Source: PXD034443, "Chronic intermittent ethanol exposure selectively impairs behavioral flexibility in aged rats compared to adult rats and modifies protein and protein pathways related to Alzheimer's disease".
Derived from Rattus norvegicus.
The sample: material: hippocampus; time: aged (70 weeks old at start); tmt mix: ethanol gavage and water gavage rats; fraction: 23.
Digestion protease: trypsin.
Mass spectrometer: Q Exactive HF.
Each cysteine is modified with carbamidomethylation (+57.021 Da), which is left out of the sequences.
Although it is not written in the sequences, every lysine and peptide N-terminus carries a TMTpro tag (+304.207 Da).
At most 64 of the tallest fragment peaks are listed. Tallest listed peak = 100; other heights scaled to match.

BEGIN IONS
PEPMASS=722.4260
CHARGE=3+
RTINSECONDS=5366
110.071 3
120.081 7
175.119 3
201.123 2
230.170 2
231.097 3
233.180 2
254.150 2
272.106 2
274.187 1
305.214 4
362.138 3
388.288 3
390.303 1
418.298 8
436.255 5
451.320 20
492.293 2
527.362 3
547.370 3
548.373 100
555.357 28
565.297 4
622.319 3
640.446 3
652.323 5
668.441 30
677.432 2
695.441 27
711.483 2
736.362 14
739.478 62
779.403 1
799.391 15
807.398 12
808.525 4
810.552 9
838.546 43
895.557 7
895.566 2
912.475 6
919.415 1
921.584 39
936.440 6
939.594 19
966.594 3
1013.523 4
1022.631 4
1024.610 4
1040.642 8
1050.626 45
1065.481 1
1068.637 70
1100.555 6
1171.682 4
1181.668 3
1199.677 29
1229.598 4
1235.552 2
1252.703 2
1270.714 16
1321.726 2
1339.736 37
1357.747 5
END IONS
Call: IHLAVTEMASLFPK
Chance of being right: 99%
Other candidates: n/a
Mods: only the fixed ones; Calculated monoisotopic mass: 2164.2575 Da; Matched intensity: 84%; Cleavages seen: 13 of 13; Organism: Rattus norvegicus; Measured neutral mass: 2164.256 Da
Ions assigned:
mz,ion
548.373,y2
1068.637,b7
739.478,b4
1050.626,b7-H2O
838.546,b5
921.584,b6-H2O
1339.736,b10-H2O
668.441,b3
1199.677,b8
555.357,b2
695.441,y3
451.320,y1
939.594,b6
1270.714,b9
810.552,a5
1040.642,a7
418.298,b1
120.081,imm F
895.557,y5
1357.747,b10
305.214,intact tag
1171.682,a8
808.525,y4
640.446,a3
1181.668,b8-H2O
231.097,int TE
110.071,imm H
966.594,y6
362.138,int TEM
527.362,a2
711.483,a4
1252.703,b9-H2O
677.432,y3-H2O
201.123,int VT
390.303,a1